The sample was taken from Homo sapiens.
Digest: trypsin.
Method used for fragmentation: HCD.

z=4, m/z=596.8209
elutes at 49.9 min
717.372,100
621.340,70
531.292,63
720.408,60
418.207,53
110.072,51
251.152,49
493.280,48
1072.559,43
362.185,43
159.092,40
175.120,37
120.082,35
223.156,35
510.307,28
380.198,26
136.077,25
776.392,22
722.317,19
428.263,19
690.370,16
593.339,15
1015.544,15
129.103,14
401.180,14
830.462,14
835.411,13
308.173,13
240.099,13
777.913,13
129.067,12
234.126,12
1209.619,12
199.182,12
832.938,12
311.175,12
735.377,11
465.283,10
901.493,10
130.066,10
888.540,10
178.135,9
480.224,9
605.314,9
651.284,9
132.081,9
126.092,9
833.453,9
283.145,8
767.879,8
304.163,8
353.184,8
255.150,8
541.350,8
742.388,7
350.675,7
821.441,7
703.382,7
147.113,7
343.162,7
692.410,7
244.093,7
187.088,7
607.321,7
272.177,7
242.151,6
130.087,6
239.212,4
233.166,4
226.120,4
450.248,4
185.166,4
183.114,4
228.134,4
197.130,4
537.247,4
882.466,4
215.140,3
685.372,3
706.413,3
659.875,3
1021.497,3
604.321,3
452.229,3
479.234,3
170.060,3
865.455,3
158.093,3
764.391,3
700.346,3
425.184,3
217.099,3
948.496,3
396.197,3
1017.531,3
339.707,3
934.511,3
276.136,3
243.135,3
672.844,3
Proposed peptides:
1. HIEIQVLGDK[+42.0106]HGNALWLNER (99%)
Mods: acetylation on K10; Molecular formula: C106H166N32O31; Theoretical neutral mass: 2383.2397 Da; Precursor mass error: +6.2 ppm; Bonds covered: 17 of 19; Protein: Propionyl-CoA carboxylase alpha chain, mitochondrial (PCCA, P05165); Residues: 269-288; Organism: Homo sapiens; Neutral mass: 2383.254 Da
Fragment annotation:
717.372 → y5
621.340 → b5
531.292 → y4
720.408 → b6
418.207 → y3
110.072 → immonium H
251.152 → b2
493.280 → b4
1072.559 → y9
362.185 → b3-H2O
159.092 → immonium W
175.120 → y1
223.156 → a2
380.198 → b3
776.392 → y13++
690.370 → y11++
1015.544 → y8
401.180 → y3-NH3
830.462 → y6
308.173 → int. K[+42.0106]H
777.913 → b14++
1209.619 → y10
832.938 → y14++
311.175 → b5++
465.283 → a4
901.493 → y7
480.224 → int. GDK[+42.0106]H
605.314 → y10++
126.092 → immonium K(ac)-NH3
767.879 → y13-NH3++
304.163 → y2
742.388 → b13++
350.675 → y5-NH3++
703.382 → b6-NH3
343.162 → int. GDK[+42.0106]
692.410 → a6
244.093 → int. NE
242.151 → int. IQ
228.134 → int. QV
882.466 → y15++
215.140 → int. IE-CO
685.372 → b12++
158.093 → y1-NH3
700.346 → y5-NH3
243.135 → int. IE